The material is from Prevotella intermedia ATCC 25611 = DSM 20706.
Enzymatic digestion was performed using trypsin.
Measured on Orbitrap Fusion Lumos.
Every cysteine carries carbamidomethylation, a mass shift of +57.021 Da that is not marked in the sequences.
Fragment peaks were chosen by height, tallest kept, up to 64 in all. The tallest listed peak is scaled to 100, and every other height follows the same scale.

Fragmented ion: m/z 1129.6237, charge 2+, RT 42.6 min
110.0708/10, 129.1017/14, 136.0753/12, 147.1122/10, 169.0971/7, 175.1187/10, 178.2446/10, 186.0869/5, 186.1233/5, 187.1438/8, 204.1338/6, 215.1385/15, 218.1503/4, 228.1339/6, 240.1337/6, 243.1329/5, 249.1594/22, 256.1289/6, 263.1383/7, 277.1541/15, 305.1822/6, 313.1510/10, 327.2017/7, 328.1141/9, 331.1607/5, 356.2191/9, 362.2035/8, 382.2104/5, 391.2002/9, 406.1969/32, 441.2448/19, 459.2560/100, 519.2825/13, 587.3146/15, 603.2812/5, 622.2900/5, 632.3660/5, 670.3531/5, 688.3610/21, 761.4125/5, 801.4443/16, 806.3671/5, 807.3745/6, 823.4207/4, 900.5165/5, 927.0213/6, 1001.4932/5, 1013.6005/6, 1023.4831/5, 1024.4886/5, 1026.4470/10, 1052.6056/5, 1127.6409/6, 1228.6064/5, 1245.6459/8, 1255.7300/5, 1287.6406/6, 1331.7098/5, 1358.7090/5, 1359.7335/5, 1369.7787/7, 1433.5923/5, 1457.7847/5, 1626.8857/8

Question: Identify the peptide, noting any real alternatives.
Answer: YIELLEQNKNLVLTGAPGTGK (very high, 99%)

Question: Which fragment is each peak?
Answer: 147.1122 is y_1, 204.1338 is y_2, 305.1822 is y_3, 362.2035 is y_4, 459.2560 is y_5, 587.3146 is y_7, 688.3610 is y_8, 801.4443 is y_9, 900.5165 is y_10, 1013.6005 is y_11, 1127.6409 is y_12, 1255.7300 is y_13, 1369.7787 is y_14, 1626.8857 is y_16, 927.0213 is y_18^2, 277.1541 is b_2, 406.1969 is b_3, 519.2825 is b_4, 632.3660 is b_5, 761.4125 is b_6, 1245.6459 is b_10, 1457.7847 is b_12, 129.1017 is y_1-18, 186.1233 is y_2-18, 441.2448 is y_5-18, 670.3531 is y_8-18, 1228.6064 is b_10-17, 249.1594 is a_2, 169.0971 is AP internal, 187.1438 is LT-28 internal, 215.1385 is LT internal, 228.1339 is NL internal, 243.1329 is IE internal, 256.1289 is PGT internal, 313.1510 is PGTG internal, 327.2017 is NLV internal, 356.2191 is IEL internal, 136.0753 is immonium Y

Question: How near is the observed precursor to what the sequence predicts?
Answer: From the calculated m/z, 1129.6232, an error of +0.5 ppm follows.